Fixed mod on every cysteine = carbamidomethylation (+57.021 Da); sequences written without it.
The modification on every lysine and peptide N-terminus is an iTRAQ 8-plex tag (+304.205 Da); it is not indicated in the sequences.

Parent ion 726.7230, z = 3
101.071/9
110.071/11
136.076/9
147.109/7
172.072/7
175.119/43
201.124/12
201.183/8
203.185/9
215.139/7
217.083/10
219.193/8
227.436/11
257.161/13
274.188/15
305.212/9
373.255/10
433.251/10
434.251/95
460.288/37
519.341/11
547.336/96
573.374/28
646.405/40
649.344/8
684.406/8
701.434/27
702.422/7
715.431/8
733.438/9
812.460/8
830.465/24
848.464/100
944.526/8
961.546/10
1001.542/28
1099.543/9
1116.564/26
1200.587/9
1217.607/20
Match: EIVSDITDGNEQLSVVR
Conf.: 0.99
Other contenders: none found
Elemental formula: C85[13C]7H156N25[15N]O34
Monoisotopic mass: 2177.1482 Da
Intensity explained: 89%
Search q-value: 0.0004
Precursor neutral mass: 2177.147 Da
Residues the ladder does not order: none
Explained peaks: Imm-Q (101.071), internal GN (172.072), y1+ (175.119), internal LS (201.124), internal IT (215.139), internal TD (217.083), y2-NH3+ (257.161), y2+ (274.188), intact tag (305.212), y3+ (373.255), b1+ (434.251), y4+ (460.288), a2+ (519.341), b2+ (547.336), y5+ (573.374), b3+ (646.405), y6-NH3+ (684.406), y6+ (701.434), b4-H2O+ (715.431), b4+ (733.438), y7-H2O+ (812.460), y7+ (830.465), b5+ (848.464), y8+ (944.526), b6+ (961.546), y9+ (1001.542), y10-NH3+ (1099.543), y10+ (1116.564), y11-NH3+ (1200.587), y11+ (1217.607)

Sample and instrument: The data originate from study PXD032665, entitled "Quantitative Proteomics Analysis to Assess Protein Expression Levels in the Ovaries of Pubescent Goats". Sample species: Capra hircus. Recorded for this sample: strain: Anhui white goat; material: ovary; itraq mix: prepubertal and pubertal ovaries. The proteins had been digested by trypsin. The instrument used was Q Exactive HF.